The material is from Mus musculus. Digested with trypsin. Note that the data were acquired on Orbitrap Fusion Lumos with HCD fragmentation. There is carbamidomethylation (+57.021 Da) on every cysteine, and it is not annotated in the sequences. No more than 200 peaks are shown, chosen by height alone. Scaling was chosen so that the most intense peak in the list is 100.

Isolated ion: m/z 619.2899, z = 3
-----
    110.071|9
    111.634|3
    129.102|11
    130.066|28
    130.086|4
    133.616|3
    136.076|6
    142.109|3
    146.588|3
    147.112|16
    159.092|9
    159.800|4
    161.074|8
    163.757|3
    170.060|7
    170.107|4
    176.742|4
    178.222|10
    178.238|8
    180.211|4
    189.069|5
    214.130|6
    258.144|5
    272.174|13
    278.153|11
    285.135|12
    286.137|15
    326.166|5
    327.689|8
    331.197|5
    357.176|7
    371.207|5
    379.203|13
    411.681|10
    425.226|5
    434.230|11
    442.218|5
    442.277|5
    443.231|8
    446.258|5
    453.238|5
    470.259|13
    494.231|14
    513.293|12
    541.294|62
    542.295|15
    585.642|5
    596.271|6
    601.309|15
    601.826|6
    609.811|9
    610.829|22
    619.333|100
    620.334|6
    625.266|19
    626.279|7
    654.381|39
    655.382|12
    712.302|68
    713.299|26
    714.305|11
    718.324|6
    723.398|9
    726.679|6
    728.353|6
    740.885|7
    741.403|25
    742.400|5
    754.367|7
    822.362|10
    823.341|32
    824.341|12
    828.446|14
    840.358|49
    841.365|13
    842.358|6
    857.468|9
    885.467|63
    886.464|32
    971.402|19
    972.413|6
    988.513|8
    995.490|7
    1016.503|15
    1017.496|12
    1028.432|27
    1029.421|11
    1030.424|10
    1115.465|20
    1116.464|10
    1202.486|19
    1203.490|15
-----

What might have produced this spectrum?
  GRPMVISSGMQSMDTMK (confidence 99%)

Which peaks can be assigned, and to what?
712.30 y6 | 885.47 b9 | 541.29 b5 | 840.36 y7 | 654.38 b6 | 886.46 b9 M+1 | 823.34 y7-NH3 | 1028.43 y9 | 713.30 y6 M+1 | 741.40 b7 | 1115.47 y10 | 1202.49 y11 | 971.40 y8 | 625.27 y5 | 147.11 y1 | 1016.50 b10 | 542.30 b5 M+1 | 1203.49 y11 M+1 | 828.45 b8 | 494.23 y4 | 841.37 y7 M+1 | 379.20 y3 | 655.38 b6 M+1 | 824.34 y7-NH3 M+1 | 434.23 b9-H2O²⁺ | 129.10 y1-H2O | 714.31 y6 M+2 | 278.15 y2 | 411.68 y7-H2O²⁺ | 1116.46 y10 M+1 | 822.36 y7-H2O | 857.47 a9 | 723.40 b7-H2O | 161.07 int(GM-CO) | 443.23 b9²⁺ | 988.51 a10 | 327.69 b6²⁺ | 972.41 y8 M+1 | 214.13 b2 | 742.40 b7 M+1 | 371.21 b7²⁺ | 442.22 b4 | 189.07 int(GM) | 130.09 y1-NH3

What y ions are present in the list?
y1, y2, y3, y4, y5, y6, y7, y8, y9, y10 and y11.

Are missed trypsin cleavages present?
None present.

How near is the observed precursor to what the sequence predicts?
Referenced to the computed m/z of 619.2893, the error is +1.0 ppm.